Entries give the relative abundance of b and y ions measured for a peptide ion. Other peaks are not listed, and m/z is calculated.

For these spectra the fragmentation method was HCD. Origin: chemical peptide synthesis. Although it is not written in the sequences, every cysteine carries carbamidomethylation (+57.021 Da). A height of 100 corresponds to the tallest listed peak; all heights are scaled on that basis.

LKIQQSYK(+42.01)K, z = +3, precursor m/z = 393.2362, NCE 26
147.113 14 y1
240.644 2 y3++
242.186 20 b2
284.160 3 y4++
317.218 43 y2
355.270 5 b3
412.219 1 y6++
468.761 2 y7++
480.282 44 y3
483.329 8 b4
532.809 100 y8++
567.314 68 y4
611.388 2 b5
695.372 17 y5
823.431 11 y6
936.515 8 y7

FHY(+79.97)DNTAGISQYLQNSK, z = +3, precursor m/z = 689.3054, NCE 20
147.113 6 y1
234.145 5 y2
348.188 23 y3
429.645 9 b6++
440.730 10 y7++
465.163 7 b7++
476.246 32 y4
484.246 66 y8++
493.674 19 b8++
540.788 6 y9++
550.216 37 b9++
569.299 19 y10++
589.330 44 y5
593.732 37 b10++
657.761 23 b11++
739.293 43 b12++
752.394 65 y6
795.835 16 b13++
858.282 6 b6
859.864 16 b14++
880.452 34 y7
916.886 10 b15++
929.319 26 b7
960.402 8 b16++
967.484 100 y8
986.340 76 b8
1099.424 42 b9
1137.590 27 y10

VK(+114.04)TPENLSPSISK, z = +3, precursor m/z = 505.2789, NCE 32
147.113 4 y1
234.145 19 y2
266.160 19 y5++
270.661 3 b4++
309.676 4 y6++
335.182 4 b5++
342.214 11 b2
347.229 11 y3
392.203 8 b6++
434.261 16 y4
443.261 26 b3
448.745 4 b7++
492.261 2 b8++
531.314 100 y5
540.314 1 b4
618.346 64 y6
669.357 18 b5
731.430 11 y7
783.400 41 b6
845.473 8 y8
896.484 3 b7

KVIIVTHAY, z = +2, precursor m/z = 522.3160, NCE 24
182.081 19 y1
228.171 24 b2
253.118 16 y2
341.255 15 b3
352.192 1 y6++
390.177 11 y3
396.261 31 b7++
408.734 2 y7++
431.779 72 b8++
454.339 13 b4
491.225 24 y4
553.407 16 b5
590.293 25 y5
654.455 7 b6
703.377 38 y6
791.514 15 b7
816.461 100 y7
862.551 4 b8
915.530 59 y8

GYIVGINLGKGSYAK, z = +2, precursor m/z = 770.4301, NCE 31
147.113 13 y1
218.150 12 y2
221.092 59 b2
334.176 100 b3
381.213 5 y3
433.245 9 b4
468.245 4 y4
469.259 6 y9++
490.266 17 b5
525.267 20 y5
525.801 4 y10++
554.311 30 y11++
603.350 5 b6
603.846 41 y12++
653.362 9 y6
660.388 19 y13++
710.383 37 y7
717.393 2 b7
741.919 1 y14++
823.467 14 y8
830.477 3 b8
937.510 43 y9
1050.594 15 y10
1072.615 2 b11
1107.616 81 y11
1159.647 1 b12
1206.684 40 y12
1319.768 4 y13
1322.710 1 b13
1393.747 2 b14

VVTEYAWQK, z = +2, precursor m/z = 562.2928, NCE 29
147.113 4 y1
199.144 36 b2
275.171 7 y2
300.192 4 b3
461.251 13 y3
463.224 4 y7++
532.288 11 y4
695.351 30 y5
824.394 15 y6
925.441 100 y7
1024.510 9 y8

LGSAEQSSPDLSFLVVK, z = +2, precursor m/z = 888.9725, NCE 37
147.113 69 y1
171.113 77 b2
246.181 100 y2
258.145 100 b3
329.182 23 b4
345.250 61 y3
458.225 25 b5
458.334 72 y4
509.303 13 y9++
586.283 12 b6
605.402 43 y5
692.434 47 y6
805.518 37 y7
920.545 11 y8
972.427 7 b10
1017.598 82 y9
1104.630 35 y10
1172.543 4 b12
1191.662 46 y11
1319.721 10 y12
1448.763 7 y13
1519.800 1 y14